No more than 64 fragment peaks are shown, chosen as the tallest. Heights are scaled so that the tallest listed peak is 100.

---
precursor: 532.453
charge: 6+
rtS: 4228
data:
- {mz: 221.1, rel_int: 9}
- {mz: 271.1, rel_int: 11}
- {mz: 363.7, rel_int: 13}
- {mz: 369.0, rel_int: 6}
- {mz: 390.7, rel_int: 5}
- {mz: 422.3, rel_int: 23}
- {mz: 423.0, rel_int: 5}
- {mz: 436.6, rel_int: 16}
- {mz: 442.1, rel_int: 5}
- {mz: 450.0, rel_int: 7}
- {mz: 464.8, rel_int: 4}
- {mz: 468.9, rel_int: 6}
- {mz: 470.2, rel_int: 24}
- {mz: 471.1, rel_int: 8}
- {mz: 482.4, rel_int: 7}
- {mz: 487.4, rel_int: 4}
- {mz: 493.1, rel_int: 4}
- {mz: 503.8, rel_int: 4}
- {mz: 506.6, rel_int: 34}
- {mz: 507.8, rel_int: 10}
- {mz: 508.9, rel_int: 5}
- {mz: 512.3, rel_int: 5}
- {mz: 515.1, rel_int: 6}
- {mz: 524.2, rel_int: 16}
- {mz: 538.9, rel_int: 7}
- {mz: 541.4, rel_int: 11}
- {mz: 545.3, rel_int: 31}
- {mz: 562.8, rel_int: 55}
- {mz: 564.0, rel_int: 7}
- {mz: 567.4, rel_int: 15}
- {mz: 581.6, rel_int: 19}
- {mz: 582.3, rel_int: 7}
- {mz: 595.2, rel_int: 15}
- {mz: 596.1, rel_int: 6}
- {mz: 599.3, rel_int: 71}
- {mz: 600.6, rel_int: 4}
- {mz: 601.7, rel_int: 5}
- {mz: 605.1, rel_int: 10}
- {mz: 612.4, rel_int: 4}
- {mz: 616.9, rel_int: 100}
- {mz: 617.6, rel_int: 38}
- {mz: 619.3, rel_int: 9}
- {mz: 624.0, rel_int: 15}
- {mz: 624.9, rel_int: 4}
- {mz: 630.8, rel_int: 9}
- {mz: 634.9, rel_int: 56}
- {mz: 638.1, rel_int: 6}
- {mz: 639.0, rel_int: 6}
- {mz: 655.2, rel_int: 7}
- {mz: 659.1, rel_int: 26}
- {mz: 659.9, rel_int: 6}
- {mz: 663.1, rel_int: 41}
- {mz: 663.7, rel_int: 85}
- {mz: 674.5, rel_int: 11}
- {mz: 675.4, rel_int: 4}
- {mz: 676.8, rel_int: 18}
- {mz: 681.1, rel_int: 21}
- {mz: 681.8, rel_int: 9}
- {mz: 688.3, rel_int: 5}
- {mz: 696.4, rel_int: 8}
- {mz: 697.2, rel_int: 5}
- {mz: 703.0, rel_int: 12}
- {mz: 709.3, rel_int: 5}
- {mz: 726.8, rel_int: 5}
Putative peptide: VADALANAAGH[Carbamidomethyl]LDDLPGALSALSDLHAHKLR
Confidence: outside chance, 20%
Could also be: VADALANAAGHLD[Carbamidomethyl]DLPGALSALSDLHAHKLR (outside chance, 5%); VADALANAAGHLDDLPGALSALSDLHAH[Carbamidomethyl]KLR (outside chance, 5%)
These differ only in where the modification sits.
Measured neutral mass: 3188.674 Da
Peaks accounted for (first sequence):
271.1	y2-NH3 or b6(2+)
470.2	b5
471.1	b5 isotope
541.4	b6
562.8	y16(3+)
581.6	b12(2+)
655.2	b7
674.5	y12(2+)
696.4	b14(2+)

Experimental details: The proteins were cleaved with trypsin. MS/MS fragmentation: CID. MS2 resolution: low (0.5 m/z tolerance).